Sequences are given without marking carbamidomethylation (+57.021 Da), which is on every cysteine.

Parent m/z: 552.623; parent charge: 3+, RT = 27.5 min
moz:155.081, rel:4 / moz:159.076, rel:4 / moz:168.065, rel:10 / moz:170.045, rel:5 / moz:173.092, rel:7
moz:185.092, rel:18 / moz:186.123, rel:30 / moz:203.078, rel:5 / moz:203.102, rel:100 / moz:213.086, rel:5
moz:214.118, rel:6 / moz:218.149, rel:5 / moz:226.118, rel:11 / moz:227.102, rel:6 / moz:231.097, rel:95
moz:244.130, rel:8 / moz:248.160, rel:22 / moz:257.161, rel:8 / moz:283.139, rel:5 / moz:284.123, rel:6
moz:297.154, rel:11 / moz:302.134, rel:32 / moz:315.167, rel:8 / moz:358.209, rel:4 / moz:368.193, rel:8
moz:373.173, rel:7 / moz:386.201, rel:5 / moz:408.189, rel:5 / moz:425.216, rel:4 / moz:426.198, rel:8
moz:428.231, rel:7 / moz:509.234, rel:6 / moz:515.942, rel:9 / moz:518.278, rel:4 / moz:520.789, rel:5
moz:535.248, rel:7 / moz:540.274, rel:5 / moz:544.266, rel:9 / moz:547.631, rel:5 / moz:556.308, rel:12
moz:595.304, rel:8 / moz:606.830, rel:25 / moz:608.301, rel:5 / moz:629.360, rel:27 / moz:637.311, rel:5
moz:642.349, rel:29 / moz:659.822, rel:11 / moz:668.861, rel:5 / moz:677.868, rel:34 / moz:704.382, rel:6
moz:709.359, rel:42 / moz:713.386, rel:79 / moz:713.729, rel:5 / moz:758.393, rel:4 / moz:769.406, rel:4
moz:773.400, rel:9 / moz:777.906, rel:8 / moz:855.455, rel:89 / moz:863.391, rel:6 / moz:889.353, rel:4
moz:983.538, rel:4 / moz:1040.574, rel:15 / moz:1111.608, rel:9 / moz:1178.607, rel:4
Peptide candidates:
* TEAAATAGKPEPNAVTK (very high)
Mods: none | Elemental formula: C70H118N20O26 | Theoretical neutral mass: 1654.8526 Da | Matched intensity: 77% | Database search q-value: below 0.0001 | Residues the ladder does not order: G8-K9, P10-E11, P12-V15, T16-K17
What each peak is:
155.081,internal AT-H2O
173.092,internal AT
186.123,internal GK
203.102,a2
213.086,b2-H2O
214.118,internal AAA
226.118,internal AAT-H2O
227.102,internal PE
231.097,b2
244.130,internal AAT
248.160,y2
257.161,internal AGK
283.139,internal PNA
284.123,b3-H2O
302.134,b3
315.167,internal AAAT
358.209,internal TAGK
373.173,b4
386.201,internal NAVT
426.198,b5-H2O
428.231,y8++
509.234,internal PEPNA
520.789,y10++
556.308,y11++
606.830,y12++
608.301,internal PEPNAV
629.360,y6
642.349,y13++
668.861,y14-H2O++
677.868,y14++
704.382,y15-H2O++
713.386,y15++
777.906,y16++
855.455,y8
1040.574,y10
1111.608,y11

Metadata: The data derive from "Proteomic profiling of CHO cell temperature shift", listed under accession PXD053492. Organism(s): Cricetulus griseus. Experimental condition: strain: CHO-K1 (monoclonal antibody producing); material: cells; medium: SFM-II; treatment: temperature shift to 31 °C. Enzyme used for proteolysis: trypsin. For these measurements the instrument was Orbitrap Eclipse and fragmentation was done by HCD.